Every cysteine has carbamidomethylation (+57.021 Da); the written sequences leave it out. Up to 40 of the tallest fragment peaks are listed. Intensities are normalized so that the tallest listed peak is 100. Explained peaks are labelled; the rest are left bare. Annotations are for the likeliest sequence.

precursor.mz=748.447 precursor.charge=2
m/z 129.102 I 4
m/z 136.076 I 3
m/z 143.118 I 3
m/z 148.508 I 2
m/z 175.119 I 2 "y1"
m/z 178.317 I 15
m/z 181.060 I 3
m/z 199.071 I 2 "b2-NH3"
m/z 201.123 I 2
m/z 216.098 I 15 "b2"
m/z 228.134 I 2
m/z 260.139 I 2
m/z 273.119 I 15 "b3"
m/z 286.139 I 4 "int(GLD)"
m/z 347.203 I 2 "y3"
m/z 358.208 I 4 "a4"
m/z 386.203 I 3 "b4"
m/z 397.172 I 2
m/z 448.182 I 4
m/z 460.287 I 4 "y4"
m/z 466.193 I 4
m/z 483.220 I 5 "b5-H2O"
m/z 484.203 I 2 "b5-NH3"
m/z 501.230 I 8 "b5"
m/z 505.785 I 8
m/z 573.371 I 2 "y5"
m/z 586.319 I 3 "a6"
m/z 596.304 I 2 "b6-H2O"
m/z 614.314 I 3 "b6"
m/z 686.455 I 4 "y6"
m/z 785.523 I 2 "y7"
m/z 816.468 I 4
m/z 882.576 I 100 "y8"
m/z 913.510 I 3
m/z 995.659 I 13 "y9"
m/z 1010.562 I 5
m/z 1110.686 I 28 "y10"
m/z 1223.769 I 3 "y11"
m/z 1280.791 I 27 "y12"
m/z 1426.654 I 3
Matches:
#1 SQGLDIPVLILTAR (near certain)
PTMs: none; Calculated mass: 1494.8770 Da; Share of listed intensity explained: 79%; Stretches of unproven order: S1-Q2, T12-A13

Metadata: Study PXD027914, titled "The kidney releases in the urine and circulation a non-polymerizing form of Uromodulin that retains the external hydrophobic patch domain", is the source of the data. Sample conditions: organism: Homo sapiens; method: Orbitrap Fusion Lumos, trypsin digest, EThcD. Protein cleavage by trypsin. Acquired with HCD fragmentation.